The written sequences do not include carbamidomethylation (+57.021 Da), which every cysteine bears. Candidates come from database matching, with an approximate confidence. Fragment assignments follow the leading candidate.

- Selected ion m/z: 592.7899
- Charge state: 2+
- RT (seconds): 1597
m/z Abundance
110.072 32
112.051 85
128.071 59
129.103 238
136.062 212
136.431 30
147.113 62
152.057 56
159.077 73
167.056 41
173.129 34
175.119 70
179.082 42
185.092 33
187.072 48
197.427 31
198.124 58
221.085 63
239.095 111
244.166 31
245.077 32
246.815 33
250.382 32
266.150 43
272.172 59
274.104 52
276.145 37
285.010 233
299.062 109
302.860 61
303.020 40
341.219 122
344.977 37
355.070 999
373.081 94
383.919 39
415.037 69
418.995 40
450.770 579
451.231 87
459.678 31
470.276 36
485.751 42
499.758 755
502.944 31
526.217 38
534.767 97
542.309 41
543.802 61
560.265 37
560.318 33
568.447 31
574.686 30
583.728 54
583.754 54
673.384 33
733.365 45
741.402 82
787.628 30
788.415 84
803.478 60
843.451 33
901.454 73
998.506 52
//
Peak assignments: 129.103 [y1-H2O]; 147.113 [y1]; 159.077 [a2]; 187.072 [b2]; 244.166 [y2]; 266.150 [int PPA]; 341.219 [y3]; 450.770 [y9-H3PO4++]; 451.231 [y8++]; 499.758 [y9++]; 543.802 [parent-H3PO4++]; 733.365 [y6]; 803.478 [y8-H3PO4]; 901.454 [y8]; 998.506 [y9]
Best match: GEPPAPKS[Phospho]PPK
Assignment confidence: 99%
Mods: phosphorylation on S8; Chemical formula: C50H82N13O18P; Theoretical neutral mass: 1183.5638 Da; Mass error: +1.2 ppm; Explained intensity: 38%; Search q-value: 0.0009; Taxon: Homo sapiens

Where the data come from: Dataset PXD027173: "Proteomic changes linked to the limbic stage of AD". Organism of origin: Homo sapiens. The sample: material: brain tissue, entorhinal cortex; clinical group: Alzheimer's disease (Braak stage III-IV); extract: Fe(III)-IMAC phosphopeptide enrichment. Digestion of the proteins employed trypsin. The spectra come from Q Exactive HF, and fragmentation was by HCD.